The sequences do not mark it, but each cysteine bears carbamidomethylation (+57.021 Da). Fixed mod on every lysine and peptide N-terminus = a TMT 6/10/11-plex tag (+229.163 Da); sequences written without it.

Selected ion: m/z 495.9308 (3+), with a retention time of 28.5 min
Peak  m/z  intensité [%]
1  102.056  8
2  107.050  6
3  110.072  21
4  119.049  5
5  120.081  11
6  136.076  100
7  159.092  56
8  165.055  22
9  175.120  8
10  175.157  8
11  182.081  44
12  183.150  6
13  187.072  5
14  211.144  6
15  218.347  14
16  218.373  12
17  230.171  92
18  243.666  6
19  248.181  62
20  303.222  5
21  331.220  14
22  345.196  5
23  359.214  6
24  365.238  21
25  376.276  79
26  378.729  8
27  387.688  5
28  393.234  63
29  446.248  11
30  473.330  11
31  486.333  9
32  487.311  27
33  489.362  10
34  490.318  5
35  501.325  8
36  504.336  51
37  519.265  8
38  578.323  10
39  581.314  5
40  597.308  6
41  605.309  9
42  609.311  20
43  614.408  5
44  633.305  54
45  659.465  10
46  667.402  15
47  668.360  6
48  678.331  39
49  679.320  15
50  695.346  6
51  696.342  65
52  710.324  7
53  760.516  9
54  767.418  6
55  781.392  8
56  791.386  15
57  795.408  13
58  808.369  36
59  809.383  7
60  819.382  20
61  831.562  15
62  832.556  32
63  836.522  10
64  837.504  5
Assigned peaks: 136.076: imm(Y), 230.171: intact tag, 376.276: y1, 159.092: imm(W), 633.305: b4, 504.336: y2, 487.311: y2-NH3, 819.382: b5, 667.402: y3, 791.386: a5, 605.309: a4, 519.265: b3, 345.196: b1
Hits:
#1 DSSNWYQK (prob. 99%)
Mods: only the fixed ones
Chemical formula: C61[13C]8H102N14[15N]2O20
Monoisotopic mass: 1484.7665 Da
Precursor error: +2.7 ppm
Backbone bonds with an ion: 6 of 7
Organism: Rattus norvegicus
Neutral mass: 1484.771 Da

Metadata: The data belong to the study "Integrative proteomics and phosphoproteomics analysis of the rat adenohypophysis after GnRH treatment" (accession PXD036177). Species of origin: Rattus norvegicus. Conditions of this sample: material: adenohypophysis; multiplexed conditions: negative control and GnRH (gonadorelin) treated. Peptides were produced with trypsin as the protease. Spectra were recorded on Q Exactive HF using HCD fragmentation.